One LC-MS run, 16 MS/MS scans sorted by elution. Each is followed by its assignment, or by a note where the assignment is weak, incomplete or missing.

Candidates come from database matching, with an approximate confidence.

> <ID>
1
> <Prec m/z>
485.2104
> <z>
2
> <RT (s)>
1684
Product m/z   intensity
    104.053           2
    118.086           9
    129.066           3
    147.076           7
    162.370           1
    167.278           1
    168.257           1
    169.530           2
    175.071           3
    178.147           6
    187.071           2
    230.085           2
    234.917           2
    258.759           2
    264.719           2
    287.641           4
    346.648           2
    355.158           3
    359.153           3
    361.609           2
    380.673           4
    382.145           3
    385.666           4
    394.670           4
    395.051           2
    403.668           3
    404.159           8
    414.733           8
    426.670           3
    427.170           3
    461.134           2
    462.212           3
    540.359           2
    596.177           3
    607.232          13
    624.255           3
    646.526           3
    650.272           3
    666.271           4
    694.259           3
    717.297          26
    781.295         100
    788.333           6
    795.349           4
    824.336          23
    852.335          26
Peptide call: SSMRGM[+15.9949]DAV
Confidence in the match: moderate, 80%
Lower-ranked matches: SSM[+15.9949]RGMDAV (very weak, 5%)
Localization is not certain.
Organism: Homo sapiens
Peaks accounted for for the first candidate: 118.086 -> y1 +V, 795.349 -> y7, 175.071 -> b2 +SS, 462.212 -> b4 +MR, 666.271 -> b6 +GM[+15.9949], 781.295 -> b7 +D, 852.335 -> b8 +A, 426.670 -> b8^2, 717.297 -> b7-CH4SO, 382.145 -> b7-H2O^2, 788.333 -> b8-CH4SO, 147.076 -> a2, 824.336 -> a8, 187.071 -> int(DA), 104.053 -> imm. M

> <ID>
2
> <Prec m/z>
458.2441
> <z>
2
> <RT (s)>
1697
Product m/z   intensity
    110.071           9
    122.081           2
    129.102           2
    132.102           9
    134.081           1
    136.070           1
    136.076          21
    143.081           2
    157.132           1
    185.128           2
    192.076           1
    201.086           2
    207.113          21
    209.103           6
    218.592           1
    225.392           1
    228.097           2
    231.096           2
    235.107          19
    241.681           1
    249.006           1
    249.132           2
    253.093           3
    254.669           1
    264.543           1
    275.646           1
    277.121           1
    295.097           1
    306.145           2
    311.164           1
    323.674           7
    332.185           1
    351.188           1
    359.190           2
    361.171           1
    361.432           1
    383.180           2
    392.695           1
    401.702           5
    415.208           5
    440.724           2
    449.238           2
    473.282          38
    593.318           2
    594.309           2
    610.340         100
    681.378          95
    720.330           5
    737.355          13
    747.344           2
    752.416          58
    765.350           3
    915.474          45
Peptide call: YAAHGRGAL
Confidence in the match: strong, 95%
Molecular formula: C40H62N14O11
Share of listed intensity explained: 84%
Organism: Homo sapiens
Peaks accounted for: 132.102 -> y1 +L, 473.282 -> y5, 610.340 -> y6 +H, 681.378 -> y7 +A, 752.416 -> y8 +A, 235.107 -> b2 +YA, 306.145 -> b3 +A, 392.695 -> b8^2, 185.128 -> y2-H2O, 593.318 -> y6-NH3, 207.113 -> a2, 449.238 -> precursor-H2O^2, 915.474 -> precursor, 143.081 -> int(AA), 209.103 -> int(AH), 351.188 -> int(HGR), 110.071 -> imm. H, 136.076 -> imm. Y

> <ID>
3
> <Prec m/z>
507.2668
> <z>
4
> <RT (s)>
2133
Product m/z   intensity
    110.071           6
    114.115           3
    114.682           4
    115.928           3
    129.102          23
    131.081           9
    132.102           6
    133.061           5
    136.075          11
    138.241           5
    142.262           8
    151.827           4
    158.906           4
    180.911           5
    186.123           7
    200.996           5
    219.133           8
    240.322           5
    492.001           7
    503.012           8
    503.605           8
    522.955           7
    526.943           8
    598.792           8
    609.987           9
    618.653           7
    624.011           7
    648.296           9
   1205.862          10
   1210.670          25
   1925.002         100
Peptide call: unidentified

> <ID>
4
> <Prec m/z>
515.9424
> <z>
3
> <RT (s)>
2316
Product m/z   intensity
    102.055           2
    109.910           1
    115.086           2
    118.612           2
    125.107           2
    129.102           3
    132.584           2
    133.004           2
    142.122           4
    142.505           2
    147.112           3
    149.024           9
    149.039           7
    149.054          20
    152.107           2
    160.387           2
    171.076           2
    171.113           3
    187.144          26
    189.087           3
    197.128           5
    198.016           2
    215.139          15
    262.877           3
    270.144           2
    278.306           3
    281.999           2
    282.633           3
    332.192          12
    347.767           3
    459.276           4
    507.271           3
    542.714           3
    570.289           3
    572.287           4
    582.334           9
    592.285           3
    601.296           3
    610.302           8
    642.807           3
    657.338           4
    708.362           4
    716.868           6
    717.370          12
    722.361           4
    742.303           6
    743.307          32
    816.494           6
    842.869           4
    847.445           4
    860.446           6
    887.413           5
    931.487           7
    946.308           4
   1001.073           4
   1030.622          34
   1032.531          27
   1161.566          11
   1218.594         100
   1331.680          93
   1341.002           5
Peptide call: LTIGEGQQHHLGGAK
Confidence in the match: very strong, 99%
Molecular formula: C66H108N22O21
Share of listed intensity explained: 57%
Organism: Homo sapiens
Peaks accounted for: 147.112 -> y1 +K, 332.192 -> y4 +GGA, 582.334 -> y6 +HL, 847.445 -> y8 +QH, 1032.531 -> y10 +GQ, 1161.566 -> y11 +E, 1218.594 -> y12 +G, 1331.680 -> y13 +I, 716.868 -> y14^2 +T, 215.139 -> b2 +LT, 129.102 -> y1-H2O, 572.287 -> y11-H2O^2, 657.338 -> y13-H2O^2, 197.128 -> b2-H2O, 187.144 -> a2, 171.113 -> int(IG), 102.055 -> imm. E

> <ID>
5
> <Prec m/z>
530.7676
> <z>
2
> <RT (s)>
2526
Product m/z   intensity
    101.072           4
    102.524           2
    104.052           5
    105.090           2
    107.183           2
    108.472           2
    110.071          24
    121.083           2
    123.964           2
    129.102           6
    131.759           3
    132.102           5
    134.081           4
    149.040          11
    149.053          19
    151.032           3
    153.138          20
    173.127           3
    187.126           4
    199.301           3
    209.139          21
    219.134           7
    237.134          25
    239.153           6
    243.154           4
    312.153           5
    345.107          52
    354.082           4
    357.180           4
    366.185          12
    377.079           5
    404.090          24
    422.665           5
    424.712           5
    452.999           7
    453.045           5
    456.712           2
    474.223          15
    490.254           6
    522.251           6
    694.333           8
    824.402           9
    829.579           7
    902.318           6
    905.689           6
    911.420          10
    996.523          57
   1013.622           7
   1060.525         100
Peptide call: not identified

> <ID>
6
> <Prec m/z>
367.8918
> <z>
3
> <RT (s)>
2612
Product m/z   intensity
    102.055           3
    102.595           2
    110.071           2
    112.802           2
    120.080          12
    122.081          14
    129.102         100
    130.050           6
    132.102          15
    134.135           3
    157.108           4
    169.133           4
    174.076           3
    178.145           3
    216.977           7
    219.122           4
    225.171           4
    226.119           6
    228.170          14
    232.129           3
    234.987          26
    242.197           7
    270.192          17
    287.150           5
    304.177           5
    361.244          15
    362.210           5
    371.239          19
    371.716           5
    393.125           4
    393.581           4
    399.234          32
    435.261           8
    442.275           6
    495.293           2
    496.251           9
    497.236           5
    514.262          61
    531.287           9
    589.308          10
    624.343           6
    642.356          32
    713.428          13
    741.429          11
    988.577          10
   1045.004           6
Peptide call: RLEDKVKTL
Confidence in the match: very strong, 98%
Molecular formula: C48H88N14O15
Share of listed intensity explained: 49%
Organism: Homo sapiens
Peaks accounted for: 132.102 -> y1 +L, 361.244 -> y3 +KT, 270.192 -> b2 +RL, 399.234 -> b3 +E, 514.262 -> b4 +D, 642.356 -> b5 +K, 741.429 -> b6 +V, 435.261 -> b7^2 +K, 496.251 -> b4-H2O, 497.236 -> b4-NH3, 624.343 -> b5-H2O, 242.197 -> a2, 371.239 -> a3, 713.428 -> a6, 228.170 -> int(KV), 102.055 -> imm. E

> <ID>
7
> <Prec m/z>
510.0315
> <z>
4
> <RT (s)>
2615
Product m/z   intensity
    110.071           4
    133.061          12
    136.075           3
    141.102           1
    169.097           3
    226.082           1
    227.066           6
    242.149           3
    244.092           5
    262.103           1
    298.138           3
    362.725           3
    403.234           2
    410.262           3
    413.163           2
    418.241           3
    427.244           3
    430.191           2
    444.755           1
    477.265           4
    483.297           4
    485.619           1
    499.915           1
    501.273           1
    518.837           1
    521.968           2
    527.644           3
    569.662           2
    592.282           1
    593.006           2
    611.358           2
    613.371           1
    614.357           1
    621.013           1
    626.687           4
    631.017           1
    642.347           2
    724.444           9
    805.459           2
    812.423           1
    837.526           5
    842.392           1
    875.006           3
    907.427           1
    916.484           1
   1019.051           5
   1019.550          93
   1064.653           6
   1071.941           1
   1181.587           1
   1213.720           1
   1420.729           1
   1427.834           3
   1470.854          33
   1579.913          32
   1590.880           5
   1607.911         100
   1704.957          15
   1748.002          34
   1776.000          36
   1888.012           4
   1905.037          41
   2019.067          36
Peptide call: no reliable match

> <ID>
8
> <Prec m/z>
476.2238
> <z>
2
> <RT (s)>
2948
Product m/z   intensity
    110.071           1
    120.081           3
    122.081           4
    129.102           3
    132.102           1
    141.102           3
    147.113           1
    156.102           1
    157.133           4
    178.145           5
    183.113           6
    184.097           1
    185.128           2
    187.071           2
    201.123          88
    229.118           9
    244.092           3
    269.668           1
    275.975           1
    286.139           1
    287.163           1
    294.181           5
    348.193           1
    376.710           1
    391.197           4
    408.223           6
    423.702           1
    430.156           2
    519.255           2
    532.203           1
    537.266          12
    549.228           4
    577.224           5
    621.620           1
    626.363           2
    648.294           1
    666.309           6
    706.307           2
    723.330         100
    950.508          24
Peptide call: DLGEENFK
Confidence in the match: very strong, 98%
Molecular formula: C41H62N10O16
Share of listed intensity explained: 77%
Organism: Homo sapiens
Peaks accounted for: 147.113 -> y1 +K, 294.181 -> y2 +F, 408.223 -> y3 +N, 537.266 -> y4 +E, 666.309 -> y5 +E, 723.330 -> y6 +G, 229.118 -> b2 +DL, 286.139 -> b3 +G, 129.102 -> y1-H2O, 391.197 -> y3-NH3, 519.255 -> y4-H2O, 648.294 -> y5-H2O, 706.307 -> y6-NH3, 201.123 -> a2, 187.071 -> int(GE), 244.092 -> int(EN), 430.156 -> int(GEEN), 120.081 -> imm. F

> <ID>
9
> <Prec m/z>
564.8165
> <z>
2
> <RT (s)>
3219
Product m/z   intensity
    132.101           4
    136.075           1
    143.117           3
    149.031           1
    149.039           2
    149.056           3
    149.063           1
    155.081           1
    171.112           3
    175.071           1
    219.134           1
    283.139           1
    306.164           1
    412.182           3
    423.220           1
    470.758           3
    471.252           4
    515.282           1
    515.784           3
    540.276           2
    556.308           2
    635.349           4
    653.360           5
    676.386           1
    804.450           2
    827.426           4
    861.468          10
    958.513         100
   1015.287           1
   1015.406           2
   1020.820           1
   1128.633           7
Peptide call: VAPGQEKISSL
Confidence in the match: very strong, 99%
Molecular formula: C49H85N13O17
Share of listed intensity explained: 83%
Organism: Homo sapiens
Peaks accounted for: 132.101 -> y1 +L, 219.134 -> y2 +S, 306.164 -> y3 +S, 676.386 -> y6 +EKI, 804.450 -> y7 +Q, 861.468 -> y8 +G, 958.513 -> y9 +P, 515.282 -> y10^2 +A, 171.112 -> b2 +VA, 470.758 -> y9-H2O^2, 471.252 -> y9-NH3^2, 143.117 -> a2, 556.308 -> precursor-NH3^2, 155.081 -> int(PG), 175.071 -> int(SS), 283.139 -> int(PGQ), 412.182 -> int(PGQE), 540.276 -> int(PGQEK), 653.360 -> int(PGQEKI)

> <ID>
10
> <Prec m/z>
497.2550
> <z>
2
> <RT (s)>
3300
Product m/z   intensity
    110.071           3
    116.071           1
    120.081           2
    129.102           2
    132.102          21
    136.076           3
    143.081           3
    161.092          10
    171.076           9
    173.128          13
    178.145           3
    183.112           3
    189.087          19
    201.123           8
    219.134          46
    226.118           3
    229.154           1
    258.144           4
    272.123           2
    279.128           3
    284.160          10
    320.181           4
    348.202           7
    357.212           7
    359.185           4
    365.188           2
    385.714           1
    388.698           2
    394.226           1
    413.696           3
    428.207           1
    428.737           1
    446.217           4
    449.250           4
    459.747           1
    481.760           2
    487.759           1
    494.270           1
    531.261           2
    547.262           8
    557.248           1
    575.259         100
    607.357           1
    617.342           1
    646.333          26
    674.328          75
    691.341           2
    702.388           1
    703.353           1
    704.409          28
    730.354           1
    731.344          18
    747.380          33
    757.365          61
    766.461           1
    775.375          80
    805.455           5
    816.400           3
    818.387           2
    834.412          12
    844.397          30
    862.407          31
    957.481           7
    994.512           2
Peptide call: RAMSEVTSL
Confidence in the match: strong, 95%
Molecular formula: C40H72N12O15S
Share of listed intensity explained: 78%
Organism: Homo sapiens
Peaks accounted for: 132.102 -> y1 +L, 219.134 -> y2 +S, 320.181 -> y3 +T, 359.185 -> b3 +RAM, 446.217 -> b4 +S, 575.259 -> b5 +E, 674.328 -> b6 +V, 775.375 -> b7 +T, 862.407 -> b8 +S, 201.123 -> y2-H2O, 428.207 -> b4-H2O, 557.248 -> b5-H2O, 279.128 -> b5-H2O^2, 757.365 -> b7-H2O, 844.397 -> b8-H2O, 547.262 -> a5, 646.333 -> a6, 747.380 -> a7, 834.412 -> a8, 161.092 -> int(TS-CO), 171.076 -> int(TS-H2O), 189.087 -> int(TS)

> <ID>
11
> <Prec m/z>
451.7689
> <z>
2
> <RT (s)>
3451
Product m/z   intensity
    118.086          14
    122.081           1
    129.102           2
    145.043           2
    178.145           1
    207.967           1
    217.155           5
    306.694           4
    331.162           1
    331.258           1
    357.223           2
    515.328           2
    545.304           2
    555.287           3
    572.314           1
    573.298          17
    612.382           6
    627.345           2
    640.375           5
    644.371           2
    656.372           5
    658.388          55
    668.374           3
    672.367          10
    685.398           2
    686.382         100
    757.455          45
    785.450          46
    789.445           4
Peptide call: LSRESLVV
Confidence in the match: strong, 90%
Molecular formula: C39H71N11O13
Share of listed intensity explained: 86%
Organism: Homo sapiens
Peaks accounted for: 118.086 -> y1 +V, 217.155 -> y2 +V, 789.445 -> y7, 357.223 -> b3 +LSR, 573.298 -> b5 +ES, 686.382 -> b6 +L, 785.450 -> b7 +V, 555.287 -> b5-H2O, 668.374 -> b6-H2O, 545.304 -> a5, 658.388 -> a6, 757.455 -> a7

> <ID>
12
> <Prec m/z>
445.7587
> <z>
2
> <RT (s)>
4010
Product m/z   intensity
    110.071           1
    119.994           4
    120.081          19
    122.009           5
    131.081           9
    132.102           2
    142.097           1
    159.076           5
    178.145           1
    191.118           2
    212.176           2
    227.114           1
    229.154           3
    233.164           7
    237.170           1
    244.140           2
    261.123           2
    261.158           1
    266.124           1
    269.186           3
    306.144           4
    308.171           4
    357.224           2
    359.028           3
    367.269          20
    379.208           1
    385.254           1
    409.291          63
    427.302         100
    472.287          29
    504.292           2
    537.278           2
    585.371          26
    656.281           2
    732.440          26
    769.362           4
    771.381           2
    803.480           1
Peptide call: SAFTVRPL
Confidence in the match: strong, 95%
Molecular formula: C41H67N11O11
Share of listed intensity explained: 27%
Organism: Homo sapiens
Peaks accounted for: 132.102 -> y1 +L, 229.154 -> y2 +P, 385.254 -> y3 +R, 585.371 -> y5 +TV, 732.440 -> y6 +F, 803.480 -> y7 +A, 159.076 -> b2 +SA, 306.144 -> b3 +F, 131.081 -> a2, 357.224 -> int(TVR), 504.292 -> int(FTVR), 120.081 -> imm. F

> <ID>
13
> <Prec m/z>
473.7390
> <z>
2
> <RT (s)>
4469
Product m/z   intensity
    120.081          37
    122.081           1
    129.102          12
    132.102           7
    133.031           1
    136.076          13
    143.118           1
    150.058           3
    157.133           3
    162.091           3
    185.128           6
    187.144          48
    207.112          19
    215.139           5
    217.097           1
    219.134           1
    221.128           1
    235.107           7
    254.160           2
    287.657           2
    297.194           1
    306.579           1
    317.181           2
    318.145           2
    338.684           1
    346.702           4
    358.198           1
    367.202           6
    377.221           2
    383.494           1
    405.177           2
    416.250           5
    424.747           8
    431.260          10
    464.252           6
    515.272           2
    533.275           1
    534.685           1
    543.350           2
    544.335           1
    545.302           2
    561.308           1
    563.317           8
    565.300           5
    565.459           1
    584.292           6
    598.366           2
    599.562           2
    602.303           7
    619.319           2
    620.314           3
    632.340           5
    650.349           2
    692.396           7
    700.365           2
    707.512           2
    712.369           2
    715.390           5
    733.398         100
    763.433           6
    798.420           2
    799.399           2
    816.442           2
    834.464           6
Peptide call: FSFTSKVM
Confidence in the match: very strong, 98%
Molecular formula: C44H67N9O12S
Share of listed intensity explained: 22%
Organism: Homo sapiens
Peaks accounted for: 150.058 -> y1 +M, 377.221 -> y3 +KV, 464.252 -> y4 +S, 565.300 -> y5 +T, 712.369 -> y6 +F, 799.399 -> y7 +S, 235.107 -> b2 +FS, 217.097 -> b2-H2O, 207.112 -> a2, 317.181 -> int(TSK), 416.250 -> int(TSKV), 120.081 -> imm. F

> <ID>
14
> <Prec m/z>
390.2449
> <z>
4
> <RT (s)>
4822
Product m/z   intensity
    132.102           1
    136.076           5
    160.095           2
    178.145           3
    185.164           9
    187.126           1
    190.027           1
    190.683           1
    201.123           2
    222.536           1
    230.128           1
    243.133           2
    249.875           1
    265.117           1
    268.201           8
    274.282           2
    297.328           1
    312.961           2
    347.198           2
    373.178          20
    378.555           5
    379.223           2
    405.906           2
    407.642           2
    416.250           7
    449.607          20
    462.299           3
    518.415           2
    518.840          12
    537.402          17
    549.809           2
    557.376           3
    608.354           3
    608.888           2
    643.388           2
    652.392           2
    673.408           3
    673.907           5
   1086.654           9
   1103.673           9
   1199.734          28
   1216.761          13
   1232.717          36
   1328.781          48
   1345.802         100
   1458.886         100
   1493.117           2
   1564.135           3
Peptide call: not identified

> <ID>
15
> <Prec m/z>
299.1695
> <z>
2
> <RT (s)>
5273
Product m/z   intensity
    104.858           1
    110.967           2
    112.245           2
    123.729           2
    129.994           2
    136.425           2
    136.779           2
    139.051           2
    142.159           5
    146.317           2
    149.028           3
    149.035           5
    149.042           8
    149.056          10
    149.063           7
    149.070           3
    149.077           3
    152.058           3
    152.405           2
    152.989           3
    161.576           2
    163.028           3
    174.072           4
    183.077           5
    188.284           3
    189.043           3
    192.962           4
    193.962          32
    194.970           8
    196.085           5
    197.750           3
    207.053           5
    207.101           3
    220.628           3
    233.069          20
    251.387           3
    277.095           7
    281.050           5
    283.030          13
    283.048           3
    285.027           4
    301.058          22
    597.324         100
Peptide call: no confident match

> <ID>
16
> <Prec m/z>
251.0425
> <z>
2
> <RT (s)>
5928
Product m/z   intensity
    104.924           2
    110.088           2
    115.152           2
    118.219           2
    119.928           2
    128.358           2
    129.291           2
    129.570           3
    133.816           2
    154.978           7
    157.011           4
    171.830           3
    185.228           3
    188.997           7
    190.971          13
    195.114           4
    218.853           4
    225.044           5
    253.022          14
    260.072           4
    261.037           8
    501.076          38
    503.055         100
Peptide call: unknown

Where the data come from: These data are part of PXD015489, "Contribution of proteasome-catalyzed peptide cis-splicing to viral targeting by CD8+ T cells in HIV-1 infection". The origin of the sample is Homo sapiens. Experimental condition: strain: CD4.221 HLA-C*03:03 transfectant; material: B cell line cells; treatment: HIV-1 NL4-3 infection; extract: HLA class I-bound peptides (W6/32 immunoprecipitation). The analysis was done without digesting the sample with a protease. Mass spectrometer used: Orbitrap Fusion Lumos.